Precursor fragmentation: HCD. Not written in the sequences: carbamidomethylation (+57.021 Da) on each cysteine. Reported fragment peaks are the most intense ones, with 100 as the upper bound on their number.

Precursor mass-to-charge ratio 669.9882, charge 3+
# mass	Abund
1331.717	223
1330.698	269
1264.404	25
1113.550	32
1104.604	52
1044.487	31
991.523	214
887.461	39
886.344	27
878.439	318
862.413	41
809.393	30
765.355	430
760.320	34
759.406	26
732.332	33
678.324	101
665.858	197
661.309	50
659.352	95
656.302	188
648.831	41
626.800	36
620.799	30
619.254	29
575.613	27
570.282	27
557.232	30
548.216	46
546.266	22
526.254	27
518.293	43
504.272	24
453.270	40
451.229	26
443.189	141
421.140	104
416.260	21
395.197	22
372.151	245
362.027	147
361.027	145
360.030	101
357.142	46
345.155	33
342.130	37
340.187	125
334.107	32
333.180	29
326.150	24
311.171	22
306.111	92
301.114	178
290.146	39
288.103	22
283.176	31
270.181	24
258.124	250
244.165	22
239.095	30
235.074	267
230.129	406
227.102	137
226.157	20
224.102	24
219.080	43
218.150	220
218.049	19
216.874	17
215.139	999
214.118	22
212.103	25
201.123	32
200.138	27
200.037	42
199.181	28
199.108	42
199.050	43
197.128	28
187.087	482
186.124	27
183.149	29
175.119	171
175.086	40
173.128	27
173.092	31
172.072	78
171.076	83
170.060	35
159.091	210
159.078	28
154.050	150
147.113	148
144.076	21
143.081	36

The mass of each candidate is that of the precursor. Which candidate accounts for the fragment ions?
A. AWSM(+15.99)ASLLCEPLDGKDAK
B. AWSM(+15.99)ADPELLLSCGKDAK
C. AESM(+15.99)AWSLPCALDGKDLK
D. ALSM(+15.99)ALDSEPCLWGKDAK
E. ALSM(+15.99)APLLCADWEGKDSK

Which one? B, AWSM(+15.99)ADPELLLSCGKDAK.

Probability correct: 99%
Matched peaks: y1 at 147.113; y2 at 218.150; y3 at 333.180; y5 at 518.293; y6 at 678.324; y7 at 765.355; y8 at 878.439; y9 at 991.523; y10 at 1104.604; y12 at 1330.698; y12++ at 665.858; b2 at 258.124; b3 at 345.155; y2-H2O at 200.138; y2-NH3 at 201.123; b8-H2O at 886.344; a2 at 230.129; internal SM(+15.99)A-H2O at 288.103; internal SM(+15.99)A at 306.111; internal M(+15.99)AD at 334.107; internal PEL at 340.187; internal DPE at 342.130; internal SM(+15.99)AD at 421.140; internal PELL at 453.270; Imm-W at 159.091